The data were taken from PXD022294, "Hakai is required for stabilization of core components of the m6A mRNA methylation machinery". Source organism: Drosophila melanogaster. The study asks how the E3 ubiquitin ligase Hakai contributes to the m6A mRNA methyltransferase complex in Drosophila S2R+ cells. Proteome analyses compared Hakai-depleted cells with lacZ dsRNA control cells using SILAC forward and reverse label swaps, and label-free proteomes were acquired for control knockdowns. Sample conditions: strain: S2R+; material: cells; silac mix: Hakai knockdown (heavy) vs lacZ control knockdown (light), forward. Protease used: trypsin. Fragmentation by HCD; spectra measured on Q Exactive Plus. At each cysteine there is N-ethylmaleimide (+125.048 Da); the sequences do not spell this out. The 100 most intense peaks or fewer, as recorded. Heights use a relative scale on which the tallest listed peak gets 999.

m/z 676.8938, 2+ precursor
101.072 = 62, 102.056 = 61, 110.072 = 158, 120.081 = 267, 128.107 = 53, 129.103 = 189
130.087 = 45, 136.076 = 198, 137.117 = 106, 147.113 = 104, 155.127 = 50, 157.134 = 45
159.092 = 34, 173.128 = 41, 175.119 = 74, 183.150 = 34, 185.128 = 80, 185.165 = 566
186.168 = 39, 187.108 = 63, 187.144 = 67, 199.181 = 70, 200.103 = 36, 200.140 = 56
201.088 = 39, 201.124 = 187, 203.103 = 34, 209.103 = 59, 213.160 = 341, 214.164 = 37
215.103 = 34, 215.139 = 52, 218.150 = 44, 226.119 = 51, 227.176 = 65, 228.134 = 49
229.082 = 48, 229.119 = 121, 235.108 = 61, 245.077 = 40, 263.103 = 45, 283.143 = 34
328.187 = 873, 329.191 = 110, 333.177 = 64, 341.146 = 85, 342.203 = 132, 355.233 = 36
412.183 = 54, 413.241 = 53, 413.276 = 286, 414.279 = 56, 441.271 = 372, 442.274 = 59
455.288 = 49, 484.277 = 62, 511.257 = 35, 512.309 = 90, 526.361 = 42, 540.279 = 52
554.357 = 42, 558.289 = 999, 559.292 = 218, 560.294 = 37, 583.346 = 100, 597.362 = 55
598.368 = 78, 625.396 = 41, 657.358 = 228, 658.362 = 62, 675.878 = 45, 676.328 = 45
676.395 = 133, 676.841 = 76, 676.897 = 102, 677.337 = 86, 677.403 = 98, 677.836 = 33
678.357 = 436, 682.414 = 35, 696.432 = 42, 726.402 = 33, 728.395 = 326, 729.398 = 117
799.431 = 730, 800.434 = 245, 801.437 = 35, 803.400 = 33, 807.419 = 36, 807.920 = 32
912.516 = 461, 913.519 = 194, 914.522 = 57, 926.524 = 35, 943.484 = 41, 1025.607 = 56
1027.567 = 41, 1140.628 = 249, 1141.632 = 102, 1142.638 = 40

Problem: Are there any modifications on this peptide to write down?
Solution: No, there is none to report.

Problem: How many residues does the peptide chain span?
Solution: Length: 13 residues.

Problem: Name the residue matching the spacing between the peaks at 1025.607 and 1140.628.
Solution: The gap equals 115.021 and corresponds to aspartate (D), which has a residue mass of 115.027.

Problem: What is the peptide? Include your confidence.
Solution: {"LVDIIAAVPQDAK": "99%"}

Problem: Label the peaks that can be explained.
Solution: immonium Q (101.072), y1-H2O (129.103), y1-NH3 (130.087), y1 (147.113), IA-CO internal (157.134), IA internal (185.128), a2 (185.165), a2 13C (186.168), VD-CO internal (187.108), II-CO internal (199.181), y2-H2O (200.140), y2-NH3 (201.124), b2 (213.160), b2 13C (214.164), VD internal (215.103), y2 (218.150), PQ internal (226.119), II internal (227.176), DI internal (229.119), b3 (328.187), b3 13C (329.191), y3 (333.177), PQD internal (341.146), DII internal (342.203), IAAV internal (355.233), PQDA internal (412.183), DIIA internal (413.241), a4 (413.276), a4 13C (414.279), b4 (441.271), b4 13C (442.274), a5 (526.361), y5-H2O (540.279), b5 (554.357), y5 (558.289), y5 13C (559.292), y5 13C2 (560.294), b6 (625.396), y6 (657.358), y6 13C (658.362), prec++ (676.897), prec++ 13C (677.403), b7 (696.432), y7 (728.395), y7 13C (729.398), y8 (799.431), y8 13C (800.434), y8 13C2 (801.437), y9 (912.516), y9 13C (913.519), y9 13C2 (914.522), y10 (1025.607), y11 (1140.628), y11 13C (1141.632), y11 13C2 (1142.638)

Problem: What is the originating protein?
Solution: Elongator complex protein 3 (Elp3, Q9VQZ6), residues 59 to 71.

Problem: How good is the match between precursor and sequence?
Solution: The computed m/z is 676.8928; the error is therefore +1.4 ppm.

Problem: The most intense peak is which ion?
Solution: m/z 558.289: y5, the last 5 residues (PQDAK), charge 1+.

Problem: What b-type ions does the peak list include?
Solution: b2, b3, b4, b5, b6 and b7.